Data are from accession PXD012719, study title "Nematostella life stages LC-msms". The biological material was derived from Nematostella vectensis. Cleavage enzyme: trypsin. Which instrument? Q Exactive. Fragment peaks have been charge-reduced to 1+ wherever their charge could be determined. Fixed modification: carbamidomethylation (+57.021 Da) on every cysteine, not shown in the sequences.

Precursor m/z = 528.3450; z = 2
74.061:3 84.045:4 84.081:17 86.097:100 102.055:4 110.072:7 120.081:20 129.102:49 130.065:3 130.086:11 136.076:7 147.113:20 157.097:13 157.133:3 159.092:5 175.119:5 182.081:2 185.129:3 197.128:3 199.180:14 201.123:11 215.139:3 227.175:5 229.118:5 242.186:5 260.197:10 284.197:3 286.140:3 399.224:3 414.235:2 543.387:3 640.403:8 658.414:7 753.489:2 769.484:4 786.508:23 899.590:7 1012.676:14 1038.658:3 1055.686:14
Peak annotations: y1+ 147.113 | y2+ 260.197 | y5+ 543.387 | y6+ 658.414 | y7+ 786.508 | y8+ 899.590 | b1+ 157.097 | y1-NH3+ 130.086 | y6-H2O+ 640.403 | y7-NH3+ 769.484 | a1+ 129.102 | a2+ 242.186 | prec+ 1055.686 | LI-CO internal 199.180 | LI internal 227.175 | GLI internal 284.197 | DGL internal 286.140 | DGLI internal 399.224 | IKDG internal 414.235 | immonium K-NH3 84.081 | immonium L/I 86.097
Potential peptides:
1. [Carbamyl]-LIKDGLIIK - 0.90
PTMs: carbamylation on the N-terminus
Mass error: +0.4 ppm
Protein's organism: Nematostella vectensis
Precursor neutral mass: 1054.675 Da
Stretches of unproven order: G5-I7